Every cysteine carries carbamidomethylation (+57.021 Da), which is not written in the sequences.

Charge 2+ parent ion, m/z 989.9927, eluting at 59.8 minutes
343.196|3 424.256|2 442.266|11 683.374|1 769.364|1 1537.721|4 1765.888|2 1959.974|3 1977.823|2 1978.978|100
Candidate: DVKVPGSPYEFNQELEK
Confidence: 0.60
Alternative assignments: none
Precursor neutral mass: 1977.971 Da
Fragment matches:
1537.721 → y13
769.364 → y13^2
343.196 → b3
442.266 → b4
683.374 → b7
424.256 → b4-18
1978.978 → parent

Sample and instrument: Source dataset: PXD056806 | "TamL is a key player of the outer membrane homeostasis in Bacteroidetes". Source species: Flavobacterium johnsoniae. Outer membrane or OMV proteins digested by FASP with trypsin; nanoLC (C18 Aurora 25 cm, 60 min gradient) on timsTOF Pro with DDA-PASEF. The digest was prepared with trypsin. Note that the instrument was timsTOF Pro.